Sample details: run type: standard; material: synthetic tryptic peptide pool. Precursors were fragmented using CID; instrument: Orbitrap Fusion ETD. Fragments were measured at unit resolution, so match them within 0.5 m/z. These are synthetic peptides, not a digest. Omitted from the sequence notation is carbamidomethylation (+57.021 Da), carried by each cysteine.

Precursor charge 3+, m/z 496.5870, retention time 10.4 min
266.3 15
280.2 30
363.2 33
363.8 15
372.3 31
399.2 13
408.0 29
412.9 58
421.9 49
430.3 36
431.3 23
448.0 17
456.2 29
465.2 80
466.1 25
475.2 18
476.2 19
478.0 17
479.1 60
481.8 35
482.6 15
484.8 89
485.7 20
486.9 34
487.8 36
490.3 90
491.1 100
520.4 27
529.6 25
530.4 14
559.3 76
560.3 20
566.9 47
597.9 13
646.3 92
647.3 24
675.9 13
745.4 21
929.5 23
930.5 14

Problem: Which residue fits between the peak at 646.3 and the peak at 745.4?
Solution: The peaks are 99.1 apart, matching valine (V) with residue mass 99.1.

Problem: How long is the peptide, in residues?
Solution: The peptide is 13 residues long.

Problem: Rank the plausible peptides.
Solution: HRHQPSVSEGTPR
Confidence in the match: 99%

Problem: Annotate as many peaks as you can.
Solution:
- 646.3: y6+
- 465.2: y9++ or b8++
- 559.3: y5+ or b4+
- 412.9: b7-H2O++
- 421.9: b7++
- 430.3: y4+
- 372.3: b6++
- 280.2: b4++ or y5++
- 456.2: b8-H2O++ or y9-H2O++
- 520.4: y10-H2O++
- 529.6: y10++ or b9++
- 647.3: y6+ 13C
- 929.5: y9+ or b8+
- 745.4: y7+
- 266.3: a2+
- 399.2: y11+++
- 675.9: y12++
- 597.9: y11++